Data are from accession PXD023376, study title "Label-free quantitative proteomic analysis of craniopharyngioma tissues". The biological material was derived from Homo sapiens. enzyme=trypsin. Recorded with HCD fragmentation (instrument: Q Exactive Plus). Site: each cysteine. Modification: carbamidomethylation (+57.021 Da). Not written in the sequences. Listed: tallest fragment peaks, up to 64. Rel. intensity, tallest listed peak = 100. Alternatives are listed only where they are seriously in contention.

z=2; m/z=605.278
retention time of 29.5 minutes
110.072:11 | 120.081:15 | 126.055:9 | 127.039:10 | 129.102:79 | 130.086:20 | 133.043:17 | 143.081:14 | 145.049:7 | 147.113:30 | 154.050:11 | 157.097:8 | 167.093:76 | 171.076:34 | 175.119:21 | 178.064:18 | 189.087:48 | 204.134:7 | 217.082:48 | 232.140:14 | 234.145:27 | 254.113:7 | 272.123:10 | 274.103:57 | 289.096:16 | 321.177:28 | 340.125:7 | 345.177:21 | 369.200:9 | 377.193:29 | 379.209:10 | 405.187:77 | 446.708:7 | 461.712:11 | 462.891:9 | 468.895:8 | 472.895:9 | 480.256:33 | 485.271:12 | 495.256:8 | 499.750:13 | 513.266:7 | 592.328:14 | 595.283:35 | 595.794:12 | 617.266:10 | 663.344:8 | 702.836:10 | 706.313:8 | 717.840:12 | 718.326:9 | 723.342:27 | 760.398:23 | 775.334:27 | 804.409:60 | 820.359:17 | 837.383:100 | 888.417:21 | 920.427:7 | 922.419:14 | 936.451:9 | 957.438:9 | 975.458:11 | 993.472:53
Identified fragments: 175.12 = y1, 232.14 = y2, 379.21 = y3, 480.26 = y4, 595.28 = y5, 723.34 = y6, 837.38 = y7, 936.45 = y8, 993.47 = y9, 217.08 = b2, 274.10 = b3, 706.31 = y6-NH3, 820.36 = y7-NH3, 975.46 = y9-H2O, 189.09 = a2, 120.08 = F immonium
Peptide call: SEGVNQDTFGR (0.99)
PTMs: none | Cleavages seen: 9 of 10 | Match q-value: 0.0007 | From protein: Collagen alpha-3(VI) chain (COL6A3, P12111) | Residues: 2410-2420 | Specificity: one end was not made by the enzyme